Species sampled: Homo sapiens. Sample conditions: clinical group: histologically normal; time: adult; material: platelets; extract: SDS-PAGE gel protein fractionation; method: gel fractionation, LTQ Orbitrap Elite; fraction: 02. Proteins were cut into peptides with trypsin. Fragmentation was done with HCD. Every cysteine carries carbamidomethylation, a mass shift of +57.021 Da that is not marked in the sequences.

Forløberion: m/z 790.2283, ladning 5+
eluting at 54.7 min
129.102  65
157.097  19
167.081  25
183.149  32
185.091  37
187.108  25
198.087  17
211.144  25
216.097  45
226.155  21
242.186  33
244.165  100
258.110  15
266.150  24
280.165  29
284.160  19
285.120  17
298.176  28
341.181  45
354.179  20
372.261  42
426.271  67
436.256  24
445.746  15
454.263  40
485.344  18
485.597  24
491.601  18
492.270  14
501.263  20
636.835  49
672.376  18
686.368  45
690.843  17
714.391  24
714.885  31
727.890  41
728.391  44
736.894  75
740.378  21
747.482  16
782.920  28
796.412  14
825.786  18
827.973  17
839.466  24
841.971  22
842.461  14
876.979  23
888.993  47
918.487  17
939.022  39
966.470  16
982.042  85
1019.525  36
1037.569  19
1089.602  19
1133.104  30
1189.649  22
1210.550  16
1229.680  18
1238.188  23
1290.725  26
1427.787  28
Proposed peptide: PSVGLPQQIHSQVTPLSSQSVVIHHGQTQEYVLKPK
Match confidence: very strong
Next best: nothing close
Modifications: none; Elemental formula: C176H284N50O53; Calculated mass: 3946.1065 Da; Mass error: -0.3 ppm; Share of listed intensity explained: 81%; Protein's organism: Homo sapiens; Order not shown by the fragments: P1-S2, P6-Q12, S18-Q19, S20-V21, G26-E30, Y31-V32, P35-K36
Matched peaks: 129.10 y1-H2O, 157.10 a2, 167.08 b2-H2O, 183.15 internal-LP-CO, 185.09 b2, 187.11 internal-SV, 198.09 internal-SQ-H2O, 211.14 internal-LP, 216.10 internal-SQ, 226.16 y2-H2O, 242.19 internal-LK, 244.17 y2, 258.11 internal-QE, 266.15 b3-H2O, 280.17 internal-VTP-H2O, 284.16 b3, 298.18 internal-VTP, 341.18 b4, 354.18 internal-PQQ, 372.26 y3, 426.27 a5, 436.26 b5-H2O, 454.26 b5, 485.34 y4, 636.84 b12 2+, 686.37 b13 2+, 714.39 y12 2+, 727.89 b14-H2O 2+, 728.39 b14-NH3 2+, 736.89 b14 2+, 747.48 y6, 782.92 y13 2+, 825.79 y22 3+, 839.47 y14 2+, 841.97 b16 2+, 876.98 b17-NH3 2+, 888.99 y15 2+, 982.04 y17 2+, 1037.57 y18-NH3 2+, 1089.60 y19 2+, 1133.10 y20 2+, 1189.65 y21 2+, 1229.68 y22-NH3 2+, 1238.19 y22 2+, 1290.73 y11, 1427.79 y12